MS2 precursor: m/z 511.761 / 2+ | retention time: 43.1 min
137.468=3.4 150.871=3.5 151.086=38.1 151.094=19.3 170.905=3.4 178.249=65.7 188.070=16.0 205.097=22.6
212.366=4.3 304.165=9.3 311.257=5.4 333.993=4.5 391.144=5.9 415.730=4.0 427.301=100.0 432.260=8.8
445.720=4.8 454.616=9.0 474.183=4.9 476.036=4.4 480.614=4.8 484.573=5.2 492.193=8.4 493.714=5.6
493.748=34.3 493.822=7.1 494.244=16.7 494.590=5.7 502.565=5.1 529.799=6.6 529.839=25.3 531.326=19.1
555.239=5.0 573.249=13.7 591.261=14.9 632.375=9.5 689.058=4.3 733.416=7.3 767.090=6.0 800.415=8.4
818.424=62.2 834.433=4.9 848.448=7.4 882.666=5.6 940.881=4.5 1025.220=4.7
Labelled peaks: {"205.097": "y1", "304.165": "y2", "391.144": "b4", "432.260": "y3", "474.183": "b5-H2O", "492.193": "b5", "531.326": "y4", "573.249": "b6-H2O", "591.261": "b6", "632.375": "y5", "733.416": "y6", "800.415": "b8-H2O", "818.424": "b8", "848.448": "y7"}
Leading candidate: SSDTTVKVW 99%
PTMs: none
Elemental formula: C45H71N11O16
Calculated monoisotopic mass: 1021.5080 Da
Share of listed intensity explained: 32%
Cleavages seen: 7 of 8
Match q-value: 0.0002
Protein match: WD repeat-containing protein 48 (WDR48, Q8TAF3)
Residues whose order the peaks leave open: none

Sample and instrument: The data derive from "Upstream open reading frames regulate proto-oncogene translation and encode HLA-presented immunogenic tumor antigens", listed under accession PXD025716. The analysed material came from Homo sapiens. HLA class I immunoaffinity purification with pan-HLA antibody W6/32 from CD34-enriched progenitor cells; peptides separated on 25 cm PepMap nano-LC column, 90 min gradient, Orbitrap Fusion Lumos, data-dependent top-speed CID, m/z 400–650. The sample: material: CD34-enriched hematopoietic progenitor cells from mobilized blood; clinical group: benign (no hematological malignancy); extract: HLA class I peptides (W6/32 immunoaffinity); method: nano-LC-MS/MS, Orbitrap Fusion Lumos, CID, positive. There was no protease digestion in this experiment. Fragmented by CID.